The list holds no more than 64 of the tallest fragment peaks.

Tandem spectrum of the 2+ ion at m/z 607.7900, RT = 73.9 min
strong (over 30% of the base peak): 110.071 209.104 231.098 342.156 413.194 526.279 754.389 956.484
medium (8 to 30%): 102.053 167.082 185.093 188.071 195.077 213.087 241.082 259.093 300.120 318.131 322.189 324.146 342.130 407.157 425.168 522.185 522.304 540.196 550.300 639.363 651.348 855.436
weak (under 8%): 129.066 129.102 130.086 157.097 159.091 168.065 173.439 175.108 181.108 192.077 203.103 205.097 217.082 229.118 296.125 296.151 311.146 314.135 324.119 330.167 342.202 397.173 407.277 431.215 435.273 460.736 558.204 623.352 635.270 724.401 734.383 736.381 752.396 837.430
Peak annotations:
205.097 y(1) +W
342.156 y(2) +H
413.194 y(3) +A
526.279 y(4) +L
639.363 y(5) +L
754.389 y(6) +D
855.436 y(7) +T
956.484 y(8) +T
259.093 b(2) +EE
324.146 y(2)-18
736.381 y(6)-18
837.430 y(7)-18
241.082 b(2)-18
342.130 b(3)-18
558.204 b(5)-18
102.053 a(1)
231.098 a(2)
175.108 int TT-28
181.108 int AH-28
185.093 int TT-18
203.103 int TT
209.104 int AH
217.082 int TD
229.118 int DL
300.120 int TTD-18
318.131 int TTD
322.189 int LAH
330.167 int TDL
342.202 int DLL
431.215 int TTDL
435.273 int LLAH
110.071 immonium H
159.091 immonium W
First choice: EETTDLLAHW (confidence 99%)
Modifications: none
Chemical formula: C54H79N13O19
Calculated mass: 1213.5615 Da
Mass error: +3.2 ppm
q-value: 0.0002
Residues whose order the peaks leave open: none

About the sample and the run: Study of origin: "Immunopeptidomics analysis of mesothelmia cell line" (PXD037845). Sampled organism(s): Homo sapiens. No digest: the peptides were measured without adding a protease. Instrument for these spectra: Orbitrap Fusion.